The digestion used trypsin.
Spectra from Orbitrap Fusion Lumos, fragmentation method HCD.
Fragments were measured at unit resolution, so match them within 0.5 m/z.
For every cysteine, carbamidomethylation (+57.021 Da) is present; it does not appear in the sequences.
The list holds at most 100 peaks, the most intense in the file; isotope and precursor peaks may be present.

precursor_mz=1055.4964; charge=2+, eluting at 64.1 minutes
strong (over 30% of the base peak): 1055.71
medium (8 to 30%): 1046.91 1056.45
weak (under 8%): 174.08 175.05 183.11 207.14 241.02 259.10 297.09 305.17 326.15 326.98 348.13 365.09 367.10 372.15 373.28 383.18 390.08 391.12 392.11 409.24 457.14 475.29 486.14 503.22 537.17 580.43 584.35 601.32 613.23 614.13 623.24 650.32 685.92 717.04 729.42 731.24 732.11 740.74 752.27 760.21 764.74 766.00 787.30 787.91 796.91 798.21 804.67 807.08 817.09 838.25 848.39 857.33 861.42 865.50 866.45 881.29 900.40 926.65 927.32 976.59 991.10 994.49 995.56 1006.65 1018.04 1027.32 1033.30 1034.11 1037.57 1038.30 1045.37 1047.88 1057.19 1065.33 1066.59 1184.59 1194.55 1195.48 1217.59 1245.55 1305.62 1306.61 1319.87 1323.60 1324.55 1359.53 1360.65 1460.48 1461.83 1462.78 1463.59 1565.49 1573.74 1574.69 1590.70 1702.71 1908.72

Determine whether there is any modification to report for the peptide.
No, there is none to report.

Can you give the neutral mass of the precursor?
First m/z − 1.00728, then × 2: 2108.978 Da.

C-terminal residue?
R (arginine).

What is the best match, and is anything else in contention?
EEMLQREEAENTLQSFR - near certain, 99%

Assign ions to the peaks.
1046.91: p-H2O 2+, 926.65: y15 2+, 991.10: y16 2+, 175.05: y1, 259.10: b2, 865.50: y7, 1323.60: y11, 1324.55: y11 13C, 1590.70: y13-NH3, 409.24: y3, 1065.33: y9, 390.08: b3, 1245.55: b10, 1194.55: y10, 1045.37: b8, 503.22: b4, 392.11: y3-NH3, 650.32: y5, 537.17: y4, 1359.53: b11, 1573.74: b13, 1305.62: y11-H2O, 1460.48: b12, 1574.69: b13 13C, 305.17: y2-NH3, 614.13: b5-NH3, 994.49: y8, 1195.48: y10 13C, 241.02: b2-H2O, 866.45: y7 13C, 1360.65: b11 13C, 613.23: b5-H2O, 848.39: y7-NH3, 372.15: b3-H2O, 475.29: a4